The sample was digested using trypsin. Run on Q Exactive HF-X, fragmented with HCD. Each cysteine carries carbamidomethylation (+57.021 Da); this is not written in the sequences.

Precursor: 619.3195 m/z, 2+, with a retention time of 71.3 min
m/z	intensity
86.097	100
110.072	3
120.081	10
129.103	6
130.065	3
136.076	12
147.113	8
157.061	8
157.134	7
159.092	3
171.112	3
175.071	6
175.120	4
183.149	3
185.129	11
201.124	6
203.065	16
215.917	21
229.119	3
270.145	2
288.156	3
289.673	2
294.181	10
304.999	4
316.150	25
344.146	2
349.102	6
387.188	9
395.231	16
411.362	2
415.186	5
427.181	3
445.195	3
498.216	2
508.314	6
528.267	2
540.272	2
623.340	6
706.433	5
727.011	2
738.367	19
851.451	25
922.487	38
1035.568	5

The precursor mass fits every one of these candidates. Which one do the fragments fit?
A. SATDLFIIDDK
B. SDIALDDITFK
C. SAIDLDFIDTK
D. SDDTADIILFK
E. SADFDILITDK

B, i.e. SDIALDDITFK. Matched b and y fragment ions: 1 for A, 12 for B, 5 for C, 4 for D and 1 for E.

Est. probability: 99%
Ion assignments: imm. L/I at 86.097 | imm. F at 120.081 | y1-H2O at 129.103 | y1 at 147.113 | internal IA-CO at 157.134 | a2 at 175.071 | internal IA at 185.129 | internal DI-CO at 201.124 | b2 at 203.065 | internal DI at 229.119 | a3 at 288.156 | y2 at 294.181 | b3 at 316.150 | internal LDD at 344.146 | b4 at 387.188 | y3 at 395.231 | internal DDIT at 445.195 | y4 at 508.314 | y5 at 623.340 | y6 at 738.367 | y7 at 851.451 | y8 at 922.487 | y9 at 1035.568